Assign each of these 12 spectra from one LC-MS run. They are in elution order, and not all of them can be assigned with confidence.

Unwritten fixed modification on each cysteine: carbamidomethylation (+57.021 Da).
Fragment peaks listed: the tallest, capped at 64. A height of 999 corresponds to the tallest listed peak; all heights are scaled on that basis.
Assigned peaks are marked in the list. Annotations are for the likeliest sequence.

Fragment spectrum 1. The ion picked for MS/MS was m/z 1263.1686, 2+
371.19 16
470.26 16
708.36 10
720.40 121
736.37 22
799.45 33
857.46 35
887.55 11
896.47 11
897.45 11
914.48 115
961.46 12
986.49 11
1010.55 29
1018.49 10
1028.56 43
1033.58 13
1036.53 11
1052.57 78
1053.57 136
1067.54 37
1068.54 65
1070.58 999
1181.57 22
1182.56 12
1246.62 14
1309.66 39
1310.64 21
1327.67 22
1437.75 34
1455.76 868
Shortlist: not identified

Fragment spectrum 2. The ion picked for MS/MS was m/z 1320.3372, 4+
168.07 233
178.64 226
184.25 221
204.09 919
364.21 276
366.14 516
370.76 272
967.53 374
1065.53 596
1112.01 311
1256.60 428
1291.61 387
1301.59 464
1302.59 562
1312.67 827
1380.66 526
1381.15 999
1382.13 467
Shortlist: unidentified

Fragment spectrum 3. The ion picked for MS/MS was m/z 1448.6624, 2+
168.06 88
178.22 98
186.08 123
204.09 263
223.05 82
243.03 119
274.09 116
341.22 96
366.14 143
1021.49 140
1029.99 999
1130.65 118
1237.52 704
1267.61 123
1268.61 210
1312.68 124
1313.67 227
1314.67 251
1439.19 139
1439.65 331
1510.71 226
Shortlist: no peptide assigned

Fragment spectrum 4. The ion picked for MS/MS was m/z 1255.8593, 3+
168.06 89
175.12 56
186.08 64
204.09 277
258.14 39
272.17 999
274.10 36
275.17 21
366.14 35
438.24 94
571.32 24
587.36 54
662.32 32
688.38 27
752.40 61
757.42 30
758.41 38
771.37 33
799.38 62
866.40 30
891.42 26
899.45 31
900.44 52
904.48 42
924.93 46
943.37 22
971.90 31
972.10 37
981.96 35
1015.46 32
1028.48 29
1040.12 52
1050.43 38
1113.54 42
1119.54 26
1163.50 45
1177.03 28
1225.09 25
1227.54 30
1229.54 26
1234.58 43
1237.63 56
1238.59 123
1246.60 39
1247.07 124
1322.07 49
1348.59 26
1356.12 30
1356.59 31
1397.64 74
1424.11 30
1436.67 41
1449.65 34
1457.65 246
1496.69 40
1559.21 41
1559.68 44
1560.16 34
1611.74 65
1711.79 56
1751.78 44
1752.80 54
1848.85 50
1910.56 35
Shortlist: no reliable match

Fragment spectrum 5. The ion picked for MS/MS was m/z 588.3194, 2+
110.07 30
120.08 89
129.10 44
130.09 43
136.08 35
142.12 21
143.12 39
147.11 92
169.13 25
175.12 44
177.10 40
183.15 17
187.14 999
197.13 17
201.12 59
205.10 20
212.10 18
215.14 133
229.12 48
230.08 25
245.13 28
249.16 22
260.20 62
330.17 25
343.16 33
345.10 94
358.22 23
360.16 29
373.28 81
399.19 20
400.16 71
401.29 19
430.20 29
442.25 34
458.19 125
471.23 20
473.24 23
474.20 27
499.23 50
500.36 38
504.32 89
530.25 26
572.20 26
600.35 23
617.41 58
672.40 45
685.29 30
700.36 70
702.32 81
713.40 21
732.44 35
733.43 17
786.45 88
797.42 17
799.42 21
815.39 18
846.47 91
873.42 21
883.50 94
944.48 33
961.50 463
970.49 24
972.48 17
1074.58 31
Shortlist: no reliable match
Seems to contain ions of: FDHVPLATPNGDVLIR, charge 3, m/z 588.65; its peaks: y1+ 175.12 | b3+ 400.16 | y3+ 401.29 | b4+ 499.23 | y4+ 500.36 | y6+ 672.40 | y7+ 786.45 | y8+ 883.50

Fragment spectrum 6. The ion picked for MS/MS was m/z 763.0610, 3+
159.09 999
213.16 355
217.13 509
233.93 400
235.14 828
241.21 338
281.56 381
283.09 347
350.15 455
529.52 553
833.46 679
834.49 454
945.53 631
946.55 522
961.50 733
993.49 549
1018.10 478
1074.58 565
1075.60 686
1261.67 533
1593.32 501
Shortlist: no confident match

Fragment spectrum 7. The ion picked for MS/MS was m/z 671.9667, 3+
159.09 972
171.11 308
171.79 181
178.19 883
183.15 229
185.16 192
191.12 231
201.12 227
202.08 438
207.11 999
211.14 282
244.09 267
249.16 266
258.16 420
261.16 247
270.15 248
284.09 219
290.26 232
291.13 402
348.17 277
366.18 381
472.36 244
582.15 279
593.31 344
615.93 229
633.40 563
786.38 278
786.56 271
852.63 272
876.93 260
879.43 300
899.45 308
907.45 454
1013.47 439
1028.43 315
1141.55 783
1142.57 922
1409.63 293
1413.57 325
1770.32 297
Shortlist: unassigned

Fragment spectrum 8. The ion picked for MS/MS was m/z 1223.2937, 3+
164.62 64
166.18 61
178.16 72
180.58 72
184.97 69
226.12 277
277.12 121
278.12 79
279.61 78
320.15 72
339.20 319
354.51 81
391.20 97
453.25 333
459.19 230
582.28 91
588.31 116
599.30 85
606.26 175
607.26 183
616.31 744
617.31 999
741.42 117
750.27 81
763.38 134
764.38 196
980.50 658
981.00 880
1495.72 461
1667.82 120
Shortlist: no confident match

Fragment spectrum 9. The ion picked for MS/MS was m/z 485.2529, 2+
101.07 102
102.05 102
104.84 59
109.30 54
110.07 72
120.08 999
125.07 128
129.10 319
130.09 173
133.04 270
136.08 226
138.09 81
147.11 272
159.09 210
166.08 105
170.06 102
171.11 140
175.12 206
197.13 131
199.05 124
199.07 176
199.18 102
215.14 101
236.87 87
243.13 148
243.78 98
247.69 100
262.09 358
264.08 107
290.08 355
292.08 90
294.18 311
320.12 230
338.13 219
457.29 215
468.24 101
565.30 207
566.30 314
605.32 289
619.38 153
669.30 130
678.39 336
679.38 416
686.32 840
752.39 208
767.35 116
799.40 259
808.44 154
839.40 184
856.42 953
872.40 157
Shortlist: unknown

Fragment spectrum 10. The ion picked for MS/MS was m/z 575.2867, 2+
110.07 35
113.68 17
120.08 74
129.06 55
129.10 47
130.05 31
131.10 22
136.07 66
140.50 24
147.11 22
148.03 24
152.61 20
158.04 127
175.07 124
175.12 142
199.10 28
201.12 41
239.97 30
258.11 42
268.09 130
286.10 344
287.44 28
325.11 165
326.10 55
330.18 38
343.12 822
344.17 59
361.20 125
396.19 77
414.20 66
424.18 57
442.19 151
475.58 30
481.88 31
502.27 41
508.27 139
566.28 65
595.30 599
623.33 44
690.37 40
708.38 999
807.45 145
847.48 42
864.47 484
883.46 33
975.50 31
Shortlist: no confident match

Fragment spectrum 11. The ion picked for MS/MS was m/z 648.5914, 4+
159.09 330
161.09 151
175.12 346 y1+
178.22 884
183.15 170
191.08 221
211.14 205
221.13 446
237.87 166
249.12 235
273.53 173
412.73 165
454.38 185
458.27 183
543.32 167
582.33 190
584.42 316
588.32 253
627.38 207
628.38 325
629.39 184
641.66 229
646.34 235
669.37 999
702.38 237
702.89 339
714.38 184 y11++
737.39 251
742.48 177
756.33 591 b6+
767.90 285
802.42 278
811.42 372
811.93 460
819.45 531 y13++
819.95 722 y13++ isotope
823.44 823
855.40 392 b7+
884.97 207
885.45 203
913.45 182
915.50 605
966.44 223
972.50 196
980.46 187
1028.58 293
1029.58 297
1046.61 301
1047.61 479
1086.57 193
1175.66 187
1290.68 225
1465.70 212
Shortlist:
- EHFEVNVVPLTIQLTHQFFHR 80%

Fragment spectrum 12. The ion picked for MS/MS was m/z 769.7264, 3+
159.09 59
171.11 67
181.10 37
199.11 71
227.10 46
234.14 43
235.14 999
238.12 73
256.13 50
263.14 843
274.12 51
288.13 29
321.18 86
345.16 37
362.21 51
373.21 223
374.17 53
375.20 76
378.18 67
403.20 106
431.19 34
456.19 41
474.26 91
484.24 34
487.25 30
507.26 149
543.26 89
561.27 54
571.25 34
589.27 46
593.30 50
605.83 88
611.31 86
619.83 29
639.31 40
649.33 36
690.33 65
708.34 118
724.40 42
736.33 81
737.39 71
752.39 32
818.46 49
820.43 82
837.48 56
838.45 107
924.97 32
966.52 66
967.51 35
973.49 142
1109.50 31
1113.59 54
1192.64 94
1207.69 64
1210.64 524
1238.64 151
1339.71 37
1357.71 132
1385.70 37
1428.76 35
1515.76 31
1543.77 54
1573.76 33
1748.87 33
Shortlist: none found

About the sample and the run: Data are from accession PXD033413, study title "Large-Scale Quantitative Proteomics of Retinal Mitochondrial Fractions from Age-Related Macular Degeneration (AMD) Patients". The sample is from Homo sapiens. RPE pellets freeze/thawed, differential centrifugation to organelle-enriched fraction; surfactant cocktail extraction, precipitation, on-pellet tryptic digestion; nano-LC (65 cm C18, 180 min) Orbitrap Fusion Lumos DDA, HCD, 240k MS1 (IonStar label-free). Experimental condition: material: retinal pigment epithelium, organelle-enriched fraction; clinical group: early AMD (Minnesota Grading System stage 2). Proteolysis was carried out with trypsin. Note that the instrument was Orbitrap Fusion Lumos.